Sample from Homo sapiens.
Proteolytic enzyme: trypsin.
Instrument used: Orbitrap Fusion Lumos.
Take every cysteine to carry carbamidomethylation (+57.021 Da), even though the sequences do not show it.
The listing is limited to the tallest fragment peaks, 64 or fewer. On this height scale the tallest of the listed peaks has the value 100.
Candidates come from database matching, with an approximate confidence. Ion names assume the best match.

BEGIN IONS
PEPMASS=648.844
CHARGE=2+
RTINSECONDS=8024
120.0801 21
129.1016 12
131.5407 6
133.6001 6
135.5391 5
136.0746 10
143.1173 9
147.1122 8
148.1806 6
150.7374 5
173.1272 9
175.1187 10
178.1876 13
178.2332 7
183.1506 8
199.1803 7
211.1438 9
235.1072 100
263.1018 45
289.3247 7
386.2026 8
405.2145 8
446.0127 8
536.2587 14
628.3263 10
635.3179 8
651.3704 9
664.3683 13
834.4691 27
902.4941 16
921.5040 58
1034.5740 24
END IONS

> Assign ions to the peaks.
147.1122: y1
664.3683: y5
834.4691: y7
921.5040: y8
1034.5740: y9
263.1018: b2
129.1016: y1-H2O
405.2145: y3-H2O
235.1072: a2
386.2026: int SGIQ
120.0801: immonium F

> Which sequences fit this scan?
1. DFLSGIQIEFK	0.99

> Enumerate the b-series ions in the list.
b2.

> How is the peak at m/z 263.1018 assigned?
The ion b2 accounts for m/z 263.1018: the first 2 residues (DF), charge 1+.